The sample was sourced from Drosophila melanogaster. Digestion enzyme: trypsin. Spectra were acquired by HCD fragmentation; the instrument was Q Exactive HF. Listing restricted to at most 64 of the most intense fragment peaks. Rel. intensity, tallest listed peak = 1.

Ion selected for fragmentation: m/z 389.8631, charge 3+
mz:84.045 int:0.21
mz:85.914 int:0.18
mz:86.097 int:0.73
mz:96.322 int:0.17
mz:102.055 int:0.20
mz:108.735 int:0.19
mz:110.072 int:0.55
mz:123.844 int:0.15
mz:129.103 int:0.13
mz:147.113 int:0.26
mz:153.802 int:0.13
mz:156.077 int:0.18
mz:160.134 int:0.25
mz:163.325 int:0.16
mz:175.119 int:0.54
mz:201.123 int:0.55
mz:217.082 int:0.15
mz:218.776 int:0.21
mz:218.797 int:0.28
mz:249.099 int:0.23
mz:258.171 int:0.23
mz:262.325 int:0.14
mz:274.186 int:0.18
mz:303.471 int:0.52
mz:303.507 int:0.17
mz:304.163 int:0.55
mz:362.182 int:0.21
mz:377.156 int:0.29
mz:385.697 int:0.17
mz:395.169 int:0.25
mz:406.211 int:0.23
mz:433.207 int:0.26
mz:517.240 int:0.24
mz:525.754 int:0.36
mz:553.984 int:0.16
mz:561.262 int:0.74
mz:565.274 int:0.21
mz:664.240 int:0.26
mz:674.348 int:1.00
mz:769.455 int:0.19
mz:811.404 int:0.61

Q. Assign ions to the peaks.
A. 674.35 = y5; 561.26 = y4; 86.10 = imm(L/I); 811.40 = y6; 201.12 = a2; 110.07 = imm(H); 304.16 = y2; 175.12 = y1; 525.75 = y8-H2O++; 377.16 = int EQH-H2O; 433.21 = y3; 395.17 = int EQH; 406.21 = y6++; 84.05 = imm(E-H2O); 102.06 = imm(E)

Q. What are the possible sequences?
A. VEQHLQEER
Assignment confidence: 0.99

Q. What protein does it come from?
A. Coatomer subunit beta' (beta'COP, O62621), residues 809 to 817.

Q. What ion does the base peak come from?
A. m/z 674.348 corresponds to y5, i.e. the last 5 residues (LQEER), charge 1+.